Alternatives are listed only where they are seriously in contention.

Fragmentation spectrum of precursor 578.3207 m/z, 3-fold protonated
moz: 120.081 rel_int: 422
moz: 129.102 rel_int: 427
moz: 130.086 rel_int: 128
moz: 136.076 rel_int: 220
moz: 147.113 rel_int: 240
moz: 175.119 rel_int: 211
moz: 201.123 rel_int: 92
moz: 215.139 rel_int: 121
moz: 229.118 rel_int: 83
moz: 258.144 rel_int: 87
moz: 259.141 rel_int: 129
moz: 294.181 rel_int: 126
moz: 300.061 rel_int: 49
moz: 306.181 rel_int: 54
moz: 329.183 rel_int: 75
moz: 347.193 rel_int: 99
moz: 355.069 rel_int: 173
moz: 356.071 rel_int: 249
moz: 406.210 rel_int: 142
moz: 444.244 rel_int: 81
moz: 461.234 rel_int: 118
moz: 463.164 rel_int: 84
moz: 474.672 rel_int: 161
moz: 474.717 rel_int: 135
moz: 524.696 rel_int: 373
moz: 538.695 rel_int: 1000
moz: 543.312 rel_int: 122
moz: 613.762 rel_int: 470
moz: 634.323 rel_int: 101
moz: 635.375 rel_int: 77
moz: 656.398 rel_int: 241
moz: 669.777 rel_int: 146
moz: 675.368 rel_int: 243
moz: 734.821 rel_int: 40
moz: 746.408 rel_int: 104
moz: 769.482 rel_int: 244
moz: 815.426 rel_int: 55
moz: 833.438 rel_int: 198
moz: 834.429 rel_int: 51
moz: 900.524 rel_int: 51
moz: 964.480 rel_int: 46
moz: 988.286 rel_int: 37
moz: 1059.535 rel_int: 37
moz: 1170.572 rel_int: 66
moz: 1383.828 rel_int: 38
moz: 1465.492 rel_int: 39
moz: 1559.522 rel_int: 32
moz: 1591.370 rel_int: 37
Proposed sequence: SDLKVILMSATLNAEK
Reliability: 98%
Modifications: none; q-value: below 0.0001; From protein: ATP-dependent DNA/RNA helicase DHX36 (DHX36, Q9H2U1); Observed mass: 1731.940 Da
Ions assigned:
* 129.102 = y1-H2O
* 769.482 = b7
* 675.368 = y6
* 656.398 = b6
* 147.113 = y1
* 833.438 = y8
* 130.086 = y1-NH3
* 543.312 = b5
* 461.234 = y4
* 746.408 = y7
* 347.193 = y3
* 258.144 = y2-H2O
* 444.244 = b4
* 329.183 = y3-H2O
* 815.426 = y8-H2O
* 900.524 = b8
* 964.480 = y9

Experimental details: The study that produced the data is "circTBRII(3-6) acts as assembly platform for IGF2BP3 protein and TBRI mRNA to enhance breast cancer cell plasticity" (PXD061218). The sample derives from Homo sapiens. Sample details: strain: MDA-MB-231; material: cell lysate; extract: RNA pull-down with biotinylated antisense probe, on-bead tryptic digest. Protein cleavage by trypsin. The mass spectrometer used was Orbitrap Exploris 480, with HCD as the fragmentation method.